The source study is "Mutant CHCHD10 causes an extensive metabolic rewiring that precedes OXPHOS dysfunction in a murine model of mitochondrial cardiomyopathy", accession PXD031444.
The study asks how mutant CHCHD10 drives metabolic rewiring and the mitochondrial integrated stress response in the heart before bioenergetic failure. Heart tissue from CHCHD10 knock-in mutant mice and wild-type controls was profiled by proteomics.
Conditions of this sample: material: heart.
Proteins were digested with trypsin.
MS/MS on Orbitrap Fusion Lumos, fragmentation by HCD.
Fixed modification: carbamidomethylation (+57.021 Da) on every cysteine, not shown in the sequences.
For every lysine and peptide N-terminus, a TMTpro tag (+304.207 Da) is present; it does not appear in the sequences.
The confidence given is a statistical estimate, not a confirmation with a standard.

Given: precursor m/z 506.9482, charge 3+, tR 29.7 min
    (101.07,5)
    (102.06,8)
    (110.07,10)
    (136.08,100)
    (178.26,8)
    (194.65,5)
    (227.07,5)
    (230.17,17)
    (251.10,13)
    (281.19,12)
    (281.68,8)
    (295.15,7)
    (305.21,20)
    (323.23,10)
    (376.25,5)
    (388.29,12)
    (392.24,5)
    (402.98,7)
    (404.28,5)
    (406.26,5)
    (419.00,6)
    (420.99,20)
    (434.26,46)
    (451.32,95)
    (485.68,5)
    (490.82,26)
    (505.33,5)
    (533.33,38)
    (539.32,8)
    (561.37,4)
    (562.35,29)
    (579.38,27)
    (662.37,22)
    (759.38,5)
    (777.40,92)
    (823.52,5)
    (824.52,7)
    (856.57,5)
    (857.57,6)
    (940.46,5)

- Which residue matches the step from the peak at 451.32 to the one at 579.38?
  With a residue mass of 128.06, glutamine (Q) matches the gap of 128.06.

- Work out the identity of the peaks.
  451.32 y1; 579.38 y2; 434.26 b1; 533.33 b2; 662.37 b3; 777.40 b4; 940.46 b5; 561.37 y2-H2O; 562.35 y2-NH3; 281.68 y2-NH3++; 759.38 b4-H2O; 406.26 a1; 505.33 a2; 101.07 imm. Q; 102.06 imm. E; 136.08 imm. Y; 305.21 cleaved tag

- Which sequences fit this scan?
  * EVEDYQK (99%)

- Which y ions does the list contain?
  y1 and y2.

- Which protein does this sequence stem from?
  Small ribosomal subunit protein mS35 (Mrps35, Q8BJZ4), residues 285 to 291.

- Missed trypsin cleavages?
  The peptide contains none.

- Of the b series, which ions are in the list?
  b1, b2, b3, b4 and b5.